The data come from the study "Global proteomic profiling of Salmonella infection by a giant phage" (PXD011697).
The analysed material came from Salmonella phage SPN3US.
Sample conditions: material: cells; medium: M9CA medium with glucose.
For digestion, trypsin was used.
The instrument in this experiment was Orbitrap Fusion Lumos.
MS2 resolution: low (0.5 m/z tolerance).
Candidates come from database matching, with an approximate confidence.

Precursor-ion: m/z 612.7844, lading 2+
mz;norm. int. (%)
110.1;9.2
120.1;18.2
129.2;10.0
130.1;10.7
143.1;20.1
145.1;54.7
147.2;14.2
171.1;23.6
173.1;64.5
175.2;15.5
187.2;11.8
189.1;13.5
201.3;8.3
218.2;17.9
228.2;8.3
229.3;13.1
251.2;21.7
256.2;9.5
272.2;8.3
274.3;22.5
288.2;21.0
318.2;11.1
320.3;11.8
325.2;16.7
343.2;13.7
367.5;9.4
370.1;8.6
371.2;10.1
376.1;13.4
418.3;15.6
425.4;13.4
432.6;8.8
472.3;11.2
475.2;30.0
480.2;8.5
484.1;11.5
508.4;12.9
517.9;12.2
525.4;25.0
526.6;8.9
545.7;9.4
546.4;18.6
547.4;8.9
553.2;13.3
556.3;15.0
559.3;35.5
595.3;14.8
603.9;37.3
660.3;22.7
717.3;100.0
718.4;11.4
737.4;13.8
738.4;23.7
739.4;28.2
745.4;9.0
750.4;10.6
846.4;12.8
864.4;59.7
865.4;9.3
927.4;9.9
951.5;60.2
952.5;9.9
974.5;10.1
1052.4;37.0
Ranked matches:
1) TATSFGNAGNER [almost certain]
Modifications: none; Precursor error: +1.0 ppm; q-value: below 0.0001; From protein: Uncharacterized protein (SPN3US_0018, G5DEB1); Organism: Salmonella phage; Precursor neutral mass: 1223.554 Da; Residues whose order the peaks leave open: T1-A2, N10-E11
Fragment assignments: y1 +R 175.2; y3 +NE 418.3; y4 +G 475.2; y5 +A 546.4; y6 +N 660.3; y7 +G 717.3; y8 +F 864.4; y9 +S 951.5; y10 +T 1052.4; b2 +TA 173.1; b3 +T 274.3; b8 750.4; b3-H2O 256.2; b4-H2O 343.2; a2 145.1; a5 480.2; precursor-H2O²⁺ 603.9; imm. F 120.1; y5 isotope 547.4; y7 isotope 718.4; y8 isotope 865.4; y9 isotope 952.5